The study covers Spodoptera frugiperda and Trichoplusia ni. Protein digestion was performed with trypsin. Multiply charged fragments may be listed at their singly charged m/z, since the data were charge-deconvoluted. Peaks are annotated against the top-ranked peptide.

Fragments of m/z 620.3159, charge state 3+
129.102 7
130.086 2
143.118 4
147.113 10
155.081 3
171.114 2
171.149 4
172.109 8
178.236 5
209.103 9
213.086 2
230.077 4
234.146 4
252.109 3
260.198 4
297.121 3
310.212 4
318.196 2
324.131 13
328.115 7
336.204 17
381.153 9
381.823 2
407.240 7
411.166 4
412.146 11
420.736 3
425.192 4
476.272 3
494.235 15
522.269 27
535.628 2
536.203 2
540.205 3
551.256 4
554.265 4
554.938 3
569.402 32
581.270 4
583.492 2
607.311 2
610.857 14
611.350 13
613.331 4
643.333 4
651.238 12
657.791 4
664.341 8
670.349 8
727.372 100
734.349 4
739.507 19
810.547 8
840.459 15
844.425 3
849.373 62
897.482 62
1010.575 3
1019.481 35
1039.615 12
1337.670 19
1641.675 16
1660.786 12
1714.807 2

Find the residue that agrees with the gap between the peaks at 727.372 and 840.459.
The spacing of 113.087 matches leucine or isoleucine (L/I), whose residue mass is 113.084.

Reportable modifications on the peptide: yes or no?
No, nothing to report.

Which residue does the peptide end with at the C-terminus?
Lysine, K.

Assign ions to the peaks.
147.113	y1
234.146	y2
476.272	y4
613.331	y5
670.349	y6
727.372	y7
840.459	y8
420.736	y8(2+)
897.482	y9
1010.575	y10
1337.670	y13
1660.786	y16
336.204	b3
407.240	b4
522.269	b5
734.349	b7
849.373	b8
425.192	b8(2+)
1019.481	b10
129.102	y1-18
130.086	y1-17
318.196	b3-18
171.149	a2
143.118	internal LG-28
171.114	internal LG
209.103	internal HA
213.086	internal DP
252.109	internal GGH
324.131	internal HAD
328.115	internal DPD
381.153	internal GGHE

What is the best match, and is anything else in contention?
VVHADPDDLGIGGHELSK
Chance of being right: 99%

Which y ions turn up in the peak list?
y1, y2, y4, y5, y6, y7, y8, y9, y10, y13 and y16.

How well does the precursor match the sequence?
We calculate m/z 620.3146, so the error is +2.0 ppm.

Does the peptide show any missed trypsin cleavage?
Zero.